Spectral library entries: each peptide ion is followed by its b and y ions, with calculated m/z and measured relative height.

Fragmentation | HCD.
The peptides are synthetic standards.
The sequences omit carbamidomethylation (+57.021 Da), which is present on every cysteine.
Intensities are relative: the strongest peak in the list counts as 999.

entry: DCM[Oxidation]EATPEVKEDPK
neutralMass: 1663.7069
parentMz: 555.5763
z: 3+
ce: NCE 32
mz: [147.113, 244.166, 276.065, 423.100, 471.251, 488.235, 521.774, 552.143, 557.293, 616.330, 621.814, 623.180, 653.768, 695.332, 715.398, 724.228, 844.441, 941.494, 1042.542, 1113.579]
intensity: [110, 999, 130, 50, 60, 10, 20, 50, 10, 30, 20, 30, 30, 30, 20, 30, 10, 90, 20, 10]
ion: ["y1+", "y2+", "b2+", "b3+", "y8++", "y4+", "y9++", "b4+", "y10++", "y5+", "y11++", "b5+", "b11++", "y12++", "y6+", "b6+", "y7+", "y8+", "y9+", "y10+"]

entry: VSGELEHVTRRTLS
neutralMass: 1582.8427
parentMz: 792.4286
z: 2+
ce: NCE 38
mz: [106.050, 110.071, 187.108, 219.134, 244.129, 373.172, 476.283, 485.283, 486.256, 549.804, 606.346, 632.841, 683.365, 699.378, 739.907, 742.894, 752.357, 851.426, 1098.601]
intensity: [60, 400, 280, 110, 100, 480, 440, 999, 140, 170, 649, 300, 130, 270, 300, 200, 370, 110, 100]
ion: ["y1+", "imm H", "b2+", "y2+", "b3+", "b4+", "y4+", "y8++", "b5+", "y9++", "y10++", "b11++", "b12++", "y12++", "b13++", "y13++", "b7+", "b8+", "y9+"]

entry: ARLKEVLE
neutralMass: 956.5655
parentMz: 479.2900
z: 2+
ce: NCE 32
mz: [148.060, 228.146, 261.145, 299.687, 341.230, 349.221, 405.763, 469.325, 598.367, 697.436, 810.520]
intensity: [490, 90, 629, 110, 40, 460, 480, 330, 969, 999, 240]
ion: ["y1+", "b2+", "y2+", "b5++", "b3+", "b6++", "b7++", "b4+", "b5+", "b6+", "b7+"]

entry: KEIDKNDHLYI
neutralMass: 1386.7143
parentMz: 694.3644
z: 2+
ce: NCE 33
mz: [258.145, 295.165, 371.229, 486.256, 490.743, 545.308, 547.285, 628.817, 843.421, 902.473, 980.480, 1017.500, 1093.564, 1130.584, 1259.627]
intensity: [140, 519, 210, 200, 260, 180, 999, 430, 100, 160, 260, 230, 320, 350, 190]
ion: ["b2+", "y2+", "b3+", "b4+", "b8++", "y4+", "b9++", "b10++", "b7+", "y7+", "b8+", "y8+", "b9+", "y9+", "y10+"]

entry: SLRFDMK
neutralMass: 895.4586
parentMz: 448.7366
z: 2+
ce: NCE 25
mz: [147.113, 201.123, 278.153, 357.224, 619.320, 696.350, 750.360]
intensity: [130, 10, 599, 20, 999, 20, 170]
ion: ["y1+", "b2+", "y2+", "b3+", "b5+", "y5+", "b6+"]

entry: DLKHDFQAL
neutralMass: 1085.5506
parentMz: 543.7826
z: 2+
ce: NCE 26
mz: [132.102, 203.139, 229.118, 331.198, 357.213, 378.687, 429.727, 442.717, 478.235, 486.269, 494.272, 593.293, 609.299, 730.352, 756.367, 858.447, 884.426, 955.463]
intensity: [180, 420, 150, 60, 10, 40, 80, 330, 999, 210, 50, 10, 180, 80, 150, 120, 340, 110]
ion: ["y1+", "y2+", "b2+", "y3+", "b3+", "b6++", "y7++", "b7++", "b8++", "y8++", "b4+", "y5+", "b5+", "y6+", "b6+", "y7+", "b7+", "b8+"]

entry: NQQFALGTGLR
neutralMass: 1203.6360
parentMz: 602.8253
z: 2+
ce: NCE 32
mz: [175.119, 243.109, 288.203, 345.224, 371.167, 446.272, 503.294, 518.236, 589.273, 616.378, 687.415, 834.483, 962.542]
intensity: [80, 519, 10, 90, 300, 90, 699, 70, 20, 490, 809, 999, 819]
ion: ["y1+", "b2+", "y2+", "y3+", "b3+", "y4+", "y5+", "b4+", "b5+", "y6+", "y7+", "y8+", "y9+"]